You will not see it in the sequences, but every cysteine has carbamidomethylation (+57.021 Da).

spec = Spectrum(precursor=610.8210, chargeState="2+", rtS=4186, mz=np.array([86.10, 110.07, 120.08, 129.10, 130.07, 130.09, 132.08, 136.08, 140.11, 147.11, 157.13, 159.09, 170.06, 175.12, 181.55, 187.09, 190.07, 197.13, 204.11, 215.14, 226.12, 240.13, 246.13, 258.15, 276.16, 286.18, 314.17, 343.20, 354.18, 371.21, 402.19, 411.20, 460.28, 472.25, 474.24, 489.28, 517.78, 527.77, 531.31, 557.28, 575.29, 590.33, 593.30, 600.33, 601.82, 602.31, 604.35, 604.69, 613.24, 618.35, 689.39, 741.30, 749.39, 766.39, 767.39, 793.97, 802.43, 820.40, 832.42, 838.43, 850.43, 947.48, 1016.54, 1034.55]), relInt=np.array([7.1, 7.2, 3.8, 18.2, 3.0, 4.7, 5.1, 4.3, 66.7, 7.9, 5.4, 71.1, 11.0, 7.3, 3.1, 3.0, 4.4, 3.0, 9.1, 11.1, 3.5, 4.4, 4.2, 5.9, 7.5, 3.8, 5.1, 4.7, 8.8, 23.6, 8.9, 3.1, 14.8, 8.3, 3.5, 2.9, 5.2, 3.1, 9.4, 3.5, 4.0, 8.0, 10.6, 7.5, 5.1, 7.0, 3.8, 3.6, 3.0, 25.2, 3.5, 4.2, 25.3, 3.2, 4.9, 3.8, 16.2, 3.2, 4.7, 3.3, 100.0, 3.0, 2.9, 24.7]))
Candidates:
1. WK[Propionyl]TMSAK[Propionyl]EK | fairly high
Modified residues: propionylation on K2 and propionylation on K7; Molecular formula: C55H89N13O16S; Precursor error: +0.3 ppm; Share of listed intensity explained: 60%; Cleavages seen: 8 of 8; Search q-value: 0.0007; Precursor neutral mass: 1219.627 Da
Identified fragments:
129.10	y1-H2O
130.09	y1-NH3
147.11	y1
159.09	imm. W
258.15	y2-H2O
276.16	y2
286.18	int. K[Propionyl]T
314.17	int. K[Propionyl]E
343.20	int. SAK[Propionyl]
354.18	b2-NH3
371.21	b2
460.28	y3
472.25	b3
517.78	y8 2+
531.31	y4
600.33	y5-H2O
601.82	precursor-H2O 2+
602.31	precursor-NH3 2+
618.35	y5
749.39	y6
832.42	y7-H2O
850.43	y7
1016.54	y8-H2O
1034.55	y8

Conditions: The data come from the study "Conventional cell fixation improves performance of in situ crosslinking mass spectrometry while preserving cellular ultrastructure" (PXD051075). Species in the dataset: Escherichia coli and Homo sapiens. Conditions of this sample: strain: A549; material: cells; treatment: no fixation; dose: 1 mM labeling reagent; time: 30 min labeling; medium: Ham's F-12K with 10% FBS. Proteins were digested with trypsin. Acquisition details: instrument Orbitrap Eclipse, fragmentation HCD.